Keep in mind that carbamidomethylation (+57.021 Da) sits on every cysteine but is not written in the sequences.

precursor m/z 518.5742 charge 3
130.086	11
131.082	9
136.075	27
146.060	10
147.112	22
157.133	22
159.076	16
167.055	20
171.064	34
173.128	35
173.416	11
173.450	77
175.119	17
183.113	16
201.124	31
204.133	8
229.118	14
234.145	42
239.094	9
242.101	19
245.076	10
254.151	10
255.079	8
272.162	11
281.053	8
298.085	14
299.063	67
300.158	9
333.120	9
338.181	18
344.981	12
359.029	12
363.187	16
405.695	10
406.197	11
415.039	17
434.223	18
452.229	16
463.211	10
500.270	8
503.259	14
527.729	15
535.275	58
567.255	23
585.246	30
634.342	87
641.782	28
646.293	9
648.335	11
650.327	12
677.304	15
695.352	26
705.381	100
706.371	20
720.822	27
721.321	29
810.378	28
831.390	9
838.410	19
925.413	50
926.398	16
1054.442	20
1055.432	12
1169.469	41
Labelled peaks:
* 175.12 = y1
* 338.18 = y2
* 452.23 = y3
* 567.26 = y4
* 695.35 = y5
* 810.38 = y6
* 405.70 = y6 2+
* 925.41 = y7
* 463.21 = y7 2+
* 1054.44 = y8
* 527.73 = y8 2+
* 1169.47 = y9
* 585.25 = y9 2+
* 641.78 = y10 2+
* 677.30 = y11 2+
* 720.82 = y12 2+
* 201.12 = b2
* 272.16 = b3
* 500.27 = b5
* 183.11 = b2-H2O
* 254.15 = b3-H2O
* 173.13 = a2
* 300.16 = int(AID)
* 136.08 = imm(Y)
* 721.32 = y12 2+ iso1
Sequence: ISAIDEN[+0.9840]DKDNYR
ID confidence: 0.99
Modified residues: deamidation on N7
Calculated mass: 1552.7005 Da
Precursor mass error: +0.2 ppm
Share of listed intensity explained: 38%
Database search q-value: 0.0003
Protein's organism: Fusobacterium nucleatum
Precursor neutral mass: 1552.701 Da

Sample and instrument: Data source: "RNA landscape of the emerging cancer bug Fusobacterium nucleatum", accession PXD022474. The analysed material came from Fusobacterium nucleatum subsp. nucleatum ATCC 23726. Sample conditions: strain: ATCC 23726. The digest was prepared with trypsin. Instrument and fragmentation method: Orbitrap Fusion, HCD.